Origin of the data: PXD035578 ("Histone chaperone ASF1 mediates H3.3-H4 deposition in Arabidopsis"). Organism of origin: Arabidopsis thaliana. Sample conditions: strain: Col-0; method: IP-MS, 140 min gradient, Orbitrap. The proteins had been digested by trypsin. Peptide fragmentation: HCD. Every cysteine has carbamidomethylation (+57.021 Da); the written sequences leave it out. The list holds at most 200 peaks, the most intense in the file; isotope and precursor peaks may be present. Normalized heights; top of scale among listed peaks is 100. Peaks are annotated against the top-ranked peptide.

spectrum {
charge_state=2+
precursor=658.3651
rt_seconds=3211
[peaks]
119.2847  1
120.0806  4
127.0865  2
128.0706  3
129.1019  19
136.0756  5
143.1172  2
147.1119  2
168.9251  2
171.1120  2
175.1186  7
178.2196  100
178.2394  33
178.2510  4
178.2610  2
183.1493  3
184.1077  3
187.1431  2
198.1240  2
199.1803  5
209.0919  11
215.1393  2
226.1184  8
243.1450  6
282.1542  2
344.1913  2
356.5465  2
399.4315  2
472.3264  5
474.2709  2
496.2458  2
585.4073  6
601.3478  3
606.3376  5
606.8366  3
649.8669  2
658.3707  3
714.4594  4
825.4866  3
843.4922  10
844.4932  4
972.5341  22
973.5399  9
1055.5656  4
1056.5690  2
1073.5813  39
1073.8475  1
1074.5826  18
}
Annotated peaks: {"175.1186": "y1 +R", "472.3264": "y4 +ALL", "585.4073": "y5 +I", "843.4922": "y7 +EE", "972.5341": "y8 +E", "1073.5813": "y9 +T", "601.3478": "y10 2+ +K", "243.1450": "b2 +NK", "344.1913": "b3 +T", "825.4866": "y7-H2O", "1055.5656": "y9-H2O", "226.1184": "b2-NH3", "844.4932": "y7 iso1", "973.5399": "y8 iso1", "1056.5690": "y9-H2O iso1", "1074.5826": "y9 iso1"}
Candidate peptides:
  NKTEEEIALLR 0.99
Modifications: none | Molecular formula: C56H98N16O20 | Monoisotopic mass: 1314.7143 Da | Precursor mass error: +1.0 ppm | Intensity explained: 38% | Backbone bonds with an ion: 7 of 10 | Measured neutral mass: 1314.716 Da | Stretches of unproven order: A8-L10